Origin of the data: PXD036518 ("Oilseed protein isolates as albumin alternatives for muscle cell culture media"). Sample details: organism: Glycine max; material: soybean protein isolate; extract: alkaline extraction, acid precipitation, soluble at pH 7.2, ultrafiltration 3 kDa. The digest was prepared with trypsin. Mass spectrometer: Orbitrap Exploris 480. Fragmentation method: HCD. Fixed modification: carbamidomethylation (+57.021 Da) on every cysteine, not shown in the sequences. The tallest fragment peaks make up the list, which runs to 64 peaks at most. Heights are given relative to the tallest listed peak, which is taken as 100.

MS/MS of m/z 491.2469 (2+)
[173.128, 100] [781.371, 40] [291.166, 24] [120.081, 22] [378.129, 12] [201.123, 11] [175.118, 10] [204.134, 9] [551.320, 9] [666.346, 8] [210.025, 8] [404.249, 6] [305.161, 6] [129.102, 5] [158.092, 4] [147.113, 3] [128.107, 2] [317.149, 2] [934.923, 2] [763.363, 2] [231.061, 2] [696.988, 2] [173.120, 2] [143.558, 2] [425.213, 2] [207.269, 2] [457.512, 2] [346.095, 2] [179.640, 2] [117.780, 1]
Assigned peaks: 147.113 [y1 +K] | 204.134 [y2 +G] | 291.166 [y3 +S] | 404.249 [y4 +L] | 551.320 [y5 +F] | 666.346 [y6 +D] | 781.371 [y7 +D] | 201.123 [b2 +SL] | 129.102 [y1-H2O] | 763.363 [y7-H2O] | 173.128 [a2] | 231.061 [internal DD] | 378.129 [internal DDF] | 120.081 [imm. F]
Possible sequences: {"SLDDFLSGK": "99%"}
Mods: none | Calculated monoisotopic mass: 980.4815 Da | Precursor error: -2.3 ppm | Bonds covered: 7 of 8 | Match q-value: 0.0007 | Residues whose order the peaks leave open: S1-L2